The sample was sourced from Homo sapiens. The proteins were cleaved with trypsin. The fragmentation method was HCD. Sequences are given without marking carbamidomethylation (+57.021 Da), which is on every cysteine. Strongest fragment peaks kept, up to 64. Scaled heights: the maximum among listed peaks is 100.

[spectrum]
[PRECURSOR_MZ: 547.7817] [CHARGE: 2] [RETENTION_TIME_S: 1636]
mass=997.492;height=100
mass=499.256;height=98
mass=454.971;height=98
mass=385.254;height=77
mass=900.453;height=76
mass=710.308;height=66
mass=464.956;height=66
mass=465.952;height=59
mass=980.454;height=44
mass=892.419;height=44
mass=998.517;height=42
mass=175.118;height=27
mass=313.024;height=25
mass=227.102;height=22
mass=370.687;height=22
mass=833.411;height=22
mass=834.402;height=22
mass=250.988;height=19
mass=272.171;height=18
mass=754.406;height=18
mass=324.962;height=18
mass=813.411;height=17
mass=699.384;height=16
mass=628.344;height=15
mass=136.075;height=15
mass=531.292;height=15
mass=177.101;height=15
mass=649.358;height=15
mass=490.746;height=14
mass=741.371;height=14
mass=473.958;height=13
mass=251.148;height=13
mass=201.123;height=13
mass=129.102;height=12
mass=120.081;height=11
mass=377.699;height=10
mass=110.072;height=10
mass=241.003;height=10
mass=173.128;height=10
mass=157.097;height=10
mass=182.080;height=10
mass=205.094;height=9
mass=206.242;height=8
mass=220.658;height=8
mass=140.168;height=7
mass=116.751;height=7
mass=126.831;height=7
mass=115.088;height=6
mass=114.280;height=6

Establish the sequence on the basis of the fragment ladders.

Precursor m/z = 547.7817, charge = 2+, neutral mass = 1093.549 Da.

For the y series, read from the C-terminus and start from water plus a proton (19.018):
y1 175.118: +156.100 = R
y2 272.171: +97.053 = P
y3 385.254: +113.083 = L/I
y5 628.344: +243.090 = possibly D + Q, or E + N, or G + W (order not shown)
y6 699.384: +71.040 = A
y7 813.411: +114.027 = N
y8 900.453: +87.042 = S
y9 997.492: +97.039 = P
Difference between MH+ and the last y ion: 97.06 = P

That gives PPSNA[243.090 Da]LPR; these steps do not settle the rest. Any L could be I.

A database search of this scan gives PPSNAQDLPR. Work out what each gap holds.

QD weighs 243.086, for the gap of 243.090.
Calculated mass 1093.552 Da; observed 1093.549 Da.

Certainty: high, 99%
Peak identities: y1 175.118, b2-H2O 177.101, y2 272.171, y3 385.254, y9-NH3(2+) 490.746, y9(2+) 499.256, y5 628.344, y6 699.384, b7 710.308, y7 813.411, y8 900.453, y9 997.492